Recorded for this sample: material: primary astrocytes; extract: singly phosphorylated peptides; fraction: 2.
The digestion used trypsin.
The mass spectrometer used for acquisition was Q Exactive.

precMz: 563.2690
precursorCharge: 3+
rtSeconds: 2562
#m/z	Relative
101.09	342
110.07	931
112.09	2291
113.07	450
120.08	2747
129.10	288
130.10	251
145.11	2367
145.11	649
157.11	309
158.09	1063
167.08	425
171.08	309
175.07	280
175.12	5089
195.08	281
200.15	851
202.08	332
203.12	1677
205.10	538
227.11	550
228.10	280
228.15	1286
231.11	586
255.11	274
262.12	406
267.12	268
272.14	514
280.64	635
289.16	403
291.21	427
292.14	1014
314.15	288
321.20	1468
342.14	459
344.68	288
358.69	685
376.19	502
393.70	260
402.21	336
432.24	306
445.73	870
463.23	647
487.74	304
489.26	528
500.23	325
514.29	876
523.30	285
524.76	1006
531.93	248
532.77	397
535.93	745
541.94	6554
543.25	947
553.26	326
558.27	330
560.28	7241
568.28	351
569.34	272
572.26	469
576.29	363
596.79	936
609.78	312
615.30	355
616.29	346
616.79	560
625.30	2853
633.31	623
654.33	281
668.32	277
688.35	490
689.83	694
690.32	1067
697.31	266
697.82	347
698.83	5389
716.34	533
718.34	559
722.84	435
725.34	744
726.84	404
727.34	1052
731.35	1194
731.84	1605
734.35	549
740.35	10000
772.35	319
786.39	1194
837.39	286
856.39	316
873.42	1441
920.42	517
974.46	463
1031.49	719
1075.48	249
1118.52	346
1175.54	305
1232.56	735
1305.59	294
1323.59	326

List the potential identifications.
(itraq4)-M(ox)FGGSGTSSRPSSNR
Conf.: high

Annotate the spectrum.
ion	m/z
imm(R-17)	112.09
imm(F)	120.08
intact tag	145.11
y1-18	157.11
y1-17	158.09
SS internal	175.07
y1	175.12
SN internal	202.08
FG internal	205.10
FGG internal	262.12
y2-17	272.14
y5^2	280.64
y2	289.16
b1	292.14
y6^2	358.69
y3	376.19
y7-17^2	393.70
y7^2	402.21
b3-64	432.24
y8^2	445.73
y4	463.23
y9-17^2	487.74
b4-64	489.26
y10^2	524.76
p-64^3	541.94
y5-17	543.25
b4	553.26
y5	560.28
y11^2	568.28
b5-64	576.29
y12^2	596.79
y13-18^2	616.29
y13-17^2	616.79
y13^2	625.30
b6-64	633.31
y14-18^2	689.83
y14-17^2	690.32
b6	697.31
y14^2	698.83
y7-17	786.39
y8-17	873.42
y9-17	974.46
y10-17	1031.49
y11-17	1118.52
y12-17	1175.54
y13-17	1232.56

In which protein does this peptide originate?
Vimentin (Vim, P20152), residues 14 to 28.